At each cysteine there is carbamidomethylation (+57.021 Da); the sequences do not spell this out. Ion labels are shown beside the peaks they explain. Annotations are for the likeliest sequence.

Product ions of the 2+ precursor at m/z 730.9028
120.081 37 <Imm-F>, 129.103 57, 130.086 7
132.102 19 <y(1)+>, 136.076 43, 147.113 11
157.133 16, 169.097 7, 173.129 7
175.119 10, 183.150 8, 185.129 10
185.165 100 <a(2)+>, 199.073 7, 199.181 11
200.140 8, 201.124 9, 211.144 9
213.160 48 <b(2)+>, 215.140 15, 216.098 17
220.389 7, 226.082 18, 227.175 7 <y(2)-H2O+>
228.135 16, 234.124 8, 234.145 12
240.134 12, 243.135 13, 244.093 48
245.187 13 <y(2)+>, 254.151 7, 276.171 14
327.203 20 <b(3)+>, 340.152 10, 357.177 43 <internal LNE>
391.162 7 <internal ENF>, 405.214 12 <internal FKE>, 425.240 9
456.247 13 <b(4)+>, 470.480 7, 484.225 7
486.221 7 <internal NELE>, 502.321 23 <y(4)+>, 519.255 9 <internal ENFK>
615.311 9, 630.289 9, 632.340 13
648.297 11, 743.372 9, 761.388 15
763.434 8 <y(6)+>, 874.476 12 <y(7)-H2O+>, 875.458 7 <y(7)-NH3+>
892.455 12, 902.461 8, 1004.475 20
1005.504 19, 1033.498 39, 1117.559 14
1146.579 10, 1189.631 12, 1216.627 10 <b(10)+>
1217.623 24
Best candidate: VLNELENFKELI, 99%
Chemical formula: C67H109N15O21
Calculated monoisotopic mass: 1459.7922 Da
Precursor error: -0.8 ppm
Matched intensity: 37%
Neutral mass: 1459.791 Da

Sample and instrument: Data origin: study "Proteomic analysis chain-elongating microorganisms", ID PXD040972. Conditions of this sample: organism: Clostridium kluyveri-dominated enrichment culture; material: cell pellet; medium: mineral medium. The proteins underwent trypsin digestion. Acquired on Q Exactive with HCD.